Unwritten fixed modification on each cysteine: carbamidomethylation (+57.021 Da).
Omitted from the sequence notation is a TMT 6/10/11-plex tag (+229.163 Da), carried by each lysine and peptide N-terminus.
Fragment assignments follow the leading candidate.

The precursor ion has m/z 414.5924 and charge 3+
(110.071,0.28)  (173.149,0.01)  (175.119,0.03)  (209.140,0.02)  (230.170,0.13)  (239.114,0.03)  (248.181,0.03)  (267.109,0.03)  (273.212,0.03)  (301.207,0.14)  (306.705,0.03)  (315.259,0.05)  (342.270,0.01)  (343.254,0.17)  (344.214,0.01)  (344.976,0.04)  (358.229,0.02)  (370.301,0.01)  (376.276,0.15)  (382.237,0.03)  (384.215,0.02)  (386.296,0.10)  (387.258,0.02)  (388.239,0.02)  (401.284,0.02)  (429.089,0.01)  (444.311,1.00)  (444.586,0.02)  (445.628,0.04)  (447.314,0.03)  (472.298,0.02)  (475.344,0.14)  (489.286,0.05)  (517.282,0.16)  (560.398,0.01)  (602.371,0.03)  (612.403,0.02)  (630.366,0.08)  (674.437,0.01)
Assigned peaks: 110.07 is imm. H, 517.28 is b3, 376.28 is y1, 475.34 is y2, 230.17 is cleaved tag, 630.37 is b4, 489.29 is a3, 602.37 is a4, 306.71 is y3++, 388.24 is b2, 612.40 is y3, 384.22 is b5++
Match: TGEIHVK
Estimated confidence: 99%
Mods: only the fixed ones; Molecular formula: C50[13C]8H98N12[15N]2O15; Theoretical neutral mass: 1240.7545 Da; Mass error: +0.7 ppm; Bond coverage: 5 of 6; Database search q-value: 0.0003; Order taken from the database: T1-G2

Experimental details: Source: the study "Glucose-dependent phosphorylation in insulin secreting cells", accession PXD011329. The sample was prepared from Rattus norvegicus. The study asks how glucose stimulation changes protein phosphorylation and kinase activity over time in insulin-secreting rat beta-cells. INS-1E cells were exposed to high glucose (16.7 mM) or kept at low glucose (2.5 mM) for 5, 30 and 60 min. Samples were TMT10plex-multiplexed, so each run holds several conditions, and both phospho-enriched and non-enriched fractions were analysed. The sample: strain: INS-1E; material: cell lysate; medium: Krebs-Ringer bicarbonate HEPES buffer; multiplexed conditions: high glucose 16.7 mM and low glucose 2.5 mM at 5, 30 and 60 min. Protein cleavage by trypsin. Measurements were performed with LTQ Orbitrap Elite as the instrument.